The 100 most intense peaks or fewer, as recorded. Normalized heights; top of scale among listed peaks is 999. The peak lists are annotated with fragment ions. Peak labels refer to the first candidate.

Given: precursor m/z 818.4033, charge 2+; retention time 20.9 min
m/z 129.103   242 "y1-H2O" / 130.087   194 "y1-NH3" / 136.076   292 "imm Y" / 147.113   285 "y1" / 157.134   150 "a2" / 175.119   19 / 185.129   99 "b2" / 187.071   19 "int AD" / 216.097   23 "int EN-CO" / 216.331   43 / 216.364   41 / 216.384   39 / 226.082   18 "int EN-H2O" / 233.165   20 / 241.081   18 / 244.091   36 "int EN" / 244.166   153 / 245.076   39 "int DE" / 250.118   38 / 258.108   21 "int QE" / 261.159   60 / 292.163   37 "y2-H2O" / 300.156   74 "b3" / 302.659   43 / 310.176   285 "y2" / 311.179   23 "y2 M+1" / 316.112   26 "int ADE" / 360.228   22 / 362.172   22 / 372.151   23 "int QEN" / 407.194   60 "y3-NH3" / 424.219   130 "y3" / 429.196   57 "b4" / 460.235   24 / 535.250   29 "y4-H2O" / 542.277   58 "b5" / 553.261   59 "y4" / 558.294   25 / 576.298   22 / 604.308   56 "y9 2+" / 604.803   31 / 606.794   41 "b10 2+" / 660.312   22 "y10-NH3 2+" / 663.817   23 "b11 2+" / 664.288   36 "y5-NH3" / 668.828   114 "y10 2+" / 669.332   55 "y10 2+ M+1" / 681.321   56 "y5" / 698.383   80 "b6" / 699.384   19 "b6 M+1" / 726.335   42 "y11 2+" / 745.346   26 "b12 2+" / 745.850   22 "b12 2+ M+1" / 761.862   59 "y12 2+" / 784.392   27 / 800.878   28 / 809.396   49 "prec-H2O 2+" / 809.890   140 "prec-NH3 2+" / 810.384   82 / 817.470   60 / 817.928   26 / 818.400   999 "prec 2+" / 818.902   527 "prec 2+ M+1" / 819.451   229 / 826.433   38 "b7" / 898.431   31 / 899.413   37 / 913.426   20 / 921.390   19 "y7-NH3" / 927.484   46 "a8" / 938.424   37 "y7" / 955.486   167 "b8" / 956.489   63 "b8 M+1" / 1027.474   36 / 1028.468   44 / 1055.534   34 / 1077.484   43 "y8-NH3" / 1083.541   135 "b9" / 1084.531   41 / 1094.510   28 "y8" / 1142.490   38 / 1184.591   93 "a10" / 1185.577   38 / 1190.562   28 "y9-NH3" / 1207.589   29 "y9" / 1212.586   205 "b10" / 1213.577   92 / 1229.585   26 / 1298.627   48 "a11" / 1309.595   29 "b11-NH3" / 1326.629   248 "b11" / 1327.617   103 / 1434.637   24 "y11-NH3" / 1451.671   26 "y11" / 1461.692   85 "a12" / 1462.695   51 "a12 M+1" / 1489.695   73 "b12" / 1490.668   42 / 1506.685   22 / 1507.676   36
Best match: LADELRQEQENYK
Certainty: confident
PTMs: none
Chemical formula: C69H110N20O26
Explained intensity: 78%
Cleavages seen: 12 of 12
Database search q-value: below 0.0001
Neutral mass: 1634.792 Da

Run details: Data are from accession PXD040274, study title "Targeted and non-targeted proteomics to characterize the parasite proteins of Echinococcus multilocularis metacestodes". Organism(s): Echinococcus multilocularis. Experimental condition: material: metacestode vesicle tissue; method: nanoLC C18, Q Exactive, data-dependent label-free. The protease here was trypsin. Fragmentation by HCD.